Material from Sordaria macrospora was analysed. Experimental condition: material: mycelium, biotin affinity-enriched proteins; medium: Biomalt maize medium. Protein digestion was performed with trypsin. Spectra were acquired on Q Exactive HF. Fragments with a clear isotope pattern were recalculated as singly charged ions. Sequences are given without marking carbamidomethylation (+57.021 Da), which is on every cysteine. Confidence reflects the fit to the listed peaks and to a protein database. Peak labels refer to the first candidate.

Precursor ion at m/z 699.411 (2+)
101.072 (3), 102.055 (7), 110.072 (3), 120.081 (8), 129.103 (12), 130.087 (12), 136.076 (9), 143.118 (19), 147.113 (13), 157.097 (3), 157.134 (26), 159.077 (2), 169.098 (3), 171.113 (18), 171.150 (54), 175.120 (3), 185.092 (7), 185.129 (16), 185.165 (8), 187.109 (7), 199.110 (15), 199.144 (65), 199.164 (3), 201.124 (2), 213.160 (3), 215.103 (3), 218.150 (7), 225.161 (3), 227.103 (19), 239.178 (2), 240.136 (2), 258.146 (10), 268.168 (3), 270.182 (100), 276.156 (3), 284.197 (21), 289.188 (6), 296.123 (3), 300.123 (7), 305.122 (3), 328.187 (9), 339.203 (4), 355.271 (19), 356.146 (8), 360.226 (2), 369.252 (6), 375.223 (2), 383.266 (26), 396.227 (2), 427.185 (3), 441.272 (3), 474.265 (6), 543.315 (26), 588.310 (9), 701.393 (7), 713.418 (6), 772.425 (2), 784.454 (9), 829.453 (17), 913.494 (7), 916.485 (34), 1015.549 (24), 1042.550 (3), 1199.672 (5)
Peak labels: b3 (270.182) | b2 (199.144) | a2 (171.150) | y10 (916.485) | b4 (383.266) | AI-28 internal (157.134) | y11 (1015.549) | VAI internal (284.197) | VA-28 internal (143.118) | a4 (355.271) | VA internal (171.113) | y9 (829.453) | AI internal (185.129) | y1 (147.113) | y1-17 (130.087) | y1-18 (129.103) | y6 (588.310) | IV-28 internal (185.165) | VS internal (187.109) | y7 (701.393) | y2 (218.150) | y3 (289.188) | y5 (474.265) | y13 (1199.672) | VS-18 internal (169.098) | IV internal (213.160) | y4 (360.226) | y8 (772.425) | y2-17 (201.124)
Top hit: VVAIVSGALNNAAAK
Confidence: very high
Runners-up: -
Theoretical neutral mass: 1396.8038 Da | Explained intensity: 72% | Bond coverage: 13 of 14 | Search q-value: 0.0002 | Precursor neutral mass: 1396.807 Da | Order not shown by the fragments: none